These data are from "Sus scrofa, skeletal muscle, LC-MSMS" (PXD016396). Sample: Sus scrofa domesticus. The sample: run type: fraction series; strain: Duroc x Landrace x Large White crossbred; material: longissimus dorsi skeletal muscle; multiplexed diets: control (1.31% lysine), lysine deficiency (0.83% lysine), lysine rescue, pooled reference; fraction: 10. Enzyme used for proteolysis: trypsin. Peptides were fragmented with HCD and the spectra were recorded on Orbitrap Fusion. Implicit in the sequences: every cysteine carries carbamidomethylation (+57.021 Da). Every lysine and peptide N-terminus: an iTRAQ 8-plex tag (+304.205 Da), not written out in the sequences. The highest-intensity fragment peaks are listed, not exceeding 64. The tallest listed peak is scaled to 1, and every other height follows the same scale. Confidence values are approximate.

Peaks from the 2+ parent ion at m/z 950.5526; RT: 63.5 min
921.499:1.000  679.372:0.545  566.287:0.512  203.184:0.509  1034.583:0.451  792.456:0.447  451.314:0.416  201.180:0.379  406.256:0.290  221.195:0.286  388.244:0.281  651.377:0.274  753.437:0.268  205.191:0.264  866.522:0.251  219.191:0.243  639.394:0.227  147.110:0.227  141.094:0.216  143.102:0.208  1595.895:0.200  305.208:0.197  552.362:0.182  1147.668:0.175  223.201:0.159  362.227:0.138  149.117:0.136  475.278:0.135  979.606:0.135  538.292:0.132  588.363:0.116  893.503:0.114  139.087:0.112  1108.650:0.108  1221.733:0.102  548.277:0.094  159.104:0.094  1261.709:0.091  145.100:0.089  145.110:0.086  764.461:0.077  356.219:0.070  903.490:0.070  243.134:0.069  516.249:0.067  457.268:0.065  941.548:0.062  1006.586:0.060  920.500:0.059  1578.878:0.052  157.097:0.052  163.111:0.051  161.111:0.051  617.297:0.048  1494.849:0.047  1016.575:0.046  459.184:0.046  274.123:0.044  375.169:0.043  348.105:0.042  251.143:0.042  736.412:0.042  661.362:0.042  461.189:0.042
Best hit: TCILEILNSTK 0.99
PTMs: only the fixed ones; Molecular formula: C69[13C]14H146N20[15N]2O25S; Monoisotopic mass: 1899.0961 Da; Mass error: -2.8 ppm; Backbone bonds with an ion: 10 of 10; Precursor neutral mass: 1899.091 Da; Stretches of unproven order: none
Fragment ions: 243.134 = LE internal, 274.123 = CI internal, 356.219 = ILE internal, 406.256 = b(1)+, 451.314 = y(1)+, 516.249 = CILE internal, 538.292 = a(2)+, 548.277 = b(2)-H2O+, 552.362 = y(2)+, 566.287 = b(2)+, 639.394 = y(3)+, 651.377 = a(3)+, 661.362 = b(3)-H2O+, 679.372 = b(3)+, 736.412 = y(4)-NH3+, 753.437 = y(4)+, 764.461 = a(4)+, 792.456 = b(4)+, 866.522 = y(5)+, 893.503 = a(5)+, 903.490 = b(5)-H2O+, 921.499 = b(5)+, 941.548 = p-H2O++, 979.606 = y(6)+, 1006.586 = a(6)+, 1016.575 = b(6)-H2O+, 1034.583 = b(6)+, 1108.650 = y(7)+, 1147.668 = b(7)+, 1221.733 = y(8)+, 1261.709 = b(8)+, 1494.849 = y(10)+